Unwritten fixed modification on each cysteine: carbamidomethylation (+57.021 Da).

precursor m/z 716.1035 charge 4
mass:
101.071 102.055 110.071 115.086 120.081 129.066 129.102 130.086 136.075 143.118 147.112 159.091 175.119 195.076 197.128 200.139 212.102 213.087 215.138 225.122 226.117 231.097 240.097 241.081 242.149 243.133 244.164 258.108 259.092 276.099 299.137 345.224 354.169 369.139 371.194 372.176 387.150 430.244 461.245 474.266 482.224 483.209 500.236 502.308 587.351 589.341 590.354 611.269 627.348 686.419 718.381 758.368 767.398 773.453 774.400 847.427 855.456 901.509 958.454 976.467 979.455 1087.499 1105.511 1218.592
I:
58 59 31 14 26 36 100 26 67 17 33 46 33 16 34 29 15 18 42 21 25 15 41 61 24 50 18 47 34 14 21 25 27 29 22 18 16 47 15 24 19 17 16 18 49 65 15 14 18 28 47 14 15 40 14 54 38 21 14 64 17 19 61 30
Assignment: KKM(+15.99)QQNIQELEEQLEEEESARQK
How sure: 0.99
Modified residues: oxidation on M3
Formula: C117H197N35O46S
Intensity explained: 38%
Cleavages seen: 9 of 22
From protein: Myosin-9 (MYH9, P35579)
Residues: 939-961
Neutral mass: 2860.385 Da
Stretches of unproven order: M3-Q13, A20-Q22
Annotation: 101.071 imm. Q | 102.055 imm. E | 129.102 b2 2+ | 130.086 y1-NH3 | 147.112 y1 | 369.139 int EEQ-H2O | 371.194 int IQE | 372.176 int ELE | 387.150 int EEQ | 500.236 int QELE | 502.308 y4 | 589.341 y5 | 718.381 y6 | 847.427 y7 | 958.454 y8-H2O | 976.467 y8 | 979.455 y16-NH3 2+ | 1087.499 y9-H2O | 1105.511 y9 | 1218.592 y10
Likely co-fragmented peptide: VREELIDKKTESAVSQM(+15.99)QSVIELGR (4+), giving 175.119 y1 | 345.224 y3 | 474.266 y4 | 587.351 y5 | 627.348 b5 | 686.419 y6 | 773.453 y7 | 855.456 b7 | 901.509 y8

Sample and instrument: Sample source (organism): Homo sapiens. Conditions of this sample: strain: HUVEC (primary human umbilical vein endothelial cells); material: endothelial cells; treatment: interleukin 1-beta; extract: cytoplasmic fraction; method: Q Exactive, data-dependent acquisition, label-free. enzyme=trypsin. The fragments were produced by HCD.